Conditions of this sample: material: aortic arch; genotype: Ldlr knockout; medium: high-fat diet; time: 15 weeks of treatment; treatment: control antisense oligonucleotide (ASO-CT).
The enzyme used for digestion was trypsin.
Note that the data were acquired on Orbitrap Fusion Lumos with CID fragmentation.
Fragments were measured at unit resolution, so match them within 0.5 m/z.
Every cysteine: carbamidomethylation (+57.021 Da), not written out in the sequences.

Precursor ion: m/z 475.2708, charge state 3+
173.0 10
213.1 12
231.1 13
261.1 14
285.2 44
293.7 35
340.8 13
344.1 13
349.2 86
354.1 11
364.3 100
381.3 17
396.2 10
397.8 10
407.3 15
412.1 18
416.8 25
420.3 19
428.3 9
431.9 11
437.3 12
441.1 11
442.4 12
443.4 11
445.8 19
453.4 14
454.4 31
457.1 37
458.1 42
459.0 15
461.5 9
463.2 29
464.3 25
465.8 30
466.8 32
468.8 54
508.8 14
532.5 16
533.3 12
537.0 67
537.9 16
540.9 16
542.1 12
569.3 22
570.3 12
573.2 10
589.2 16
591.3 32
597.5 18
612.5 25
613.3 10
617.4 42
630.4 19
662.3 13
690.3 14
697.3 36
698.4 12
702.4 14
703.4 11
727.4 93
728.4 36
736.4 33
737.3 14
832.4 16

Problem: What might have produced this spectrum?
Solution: MVIPQQPPLTATK (very strong)

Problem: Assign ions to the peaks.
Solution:
mz,ion
213.1,b(2)-H2O
231.1,b(2)
344.1,b(3)
349.2,b(6)++
364.3,y(7)++
397.8,b(7)++
420.3,y(4)
428.3,y(8)++
533.3,y(5)
540.9,y(10)++
569.3,b(5)
597.5,y(11)++
630.4,y(6)
697.3,b(6)
698.4,b(6) 13C
727.4,y(7)
728.4,y(7) 13C

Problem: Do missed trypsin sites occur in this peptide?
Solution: No missed cleavages.

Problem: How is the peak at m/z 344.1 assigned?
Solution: What appears at m/z 344.1 is b(3), namely the first 3 residues (MVI), charge 1+.

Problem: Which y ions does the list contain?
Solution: y4, y5, y6, y7, y8, y10 and y11.

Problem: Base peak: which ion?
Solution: m/z 364.3, ion y(7)++, the last 7 residues (PPLTATK), charge 2+.